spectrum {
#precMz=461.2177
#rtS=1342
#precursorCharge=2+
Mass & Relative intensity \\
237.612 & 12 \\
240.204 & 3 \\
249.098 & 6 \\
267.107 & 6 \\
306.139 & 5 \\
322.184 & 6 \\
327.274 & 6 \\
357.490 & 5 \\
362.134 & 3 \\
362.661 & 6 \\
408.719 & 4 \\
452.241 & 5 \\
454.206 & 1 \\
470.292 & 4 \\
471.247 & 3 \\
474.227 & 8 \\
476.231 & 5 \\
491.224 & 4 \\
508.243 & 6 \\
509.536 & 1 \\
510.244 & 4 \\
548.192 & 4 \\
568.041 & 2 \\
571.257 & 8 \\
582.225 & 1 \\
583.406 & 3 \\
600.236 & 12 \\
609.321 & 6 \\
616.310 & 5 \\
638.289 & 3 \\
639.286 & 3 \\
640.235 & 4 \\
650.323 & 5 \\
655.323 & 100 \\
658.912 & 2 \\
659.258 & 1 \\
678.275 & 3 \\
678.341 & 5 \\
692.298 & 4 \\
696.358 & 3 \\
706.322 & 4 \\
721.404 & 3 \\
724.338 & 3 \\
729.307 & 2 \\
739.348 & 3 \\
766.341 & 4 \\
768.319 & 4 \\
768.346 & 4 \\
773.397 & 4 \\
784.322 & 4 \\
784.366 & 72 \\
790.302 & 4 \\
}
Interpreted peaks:
655.323 → y5
784.366 → y6
600.236 → b5
249.098 → b2-18
267.107 → b2
508.243 → y4
322.184 → y2
491.224 → y4-17
766.341 → y6-18
638.289 → y5-17
729.307 → b6-18
582.225 → b5-18
Peptide call: HEFGEFR - 0.90
Modifications: none
Chemical formula: C42H56N12O12
Bonds covered: 4 of 6
Protein: Protein-L-isoaspartate O-methyltransferase (pcm, A5FEA5)
Taxon: Flavobacterium johnsoniae
Observed mass: 920.421 Da

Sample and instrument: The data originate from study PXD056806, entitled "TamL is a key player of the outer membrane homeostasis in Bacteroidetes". Sample from Flavobacterium johnsoniae. Conditions of this sample: medium: CYE medium. The proteins had been digested by trypsin. Instrument = timsTOF Pro.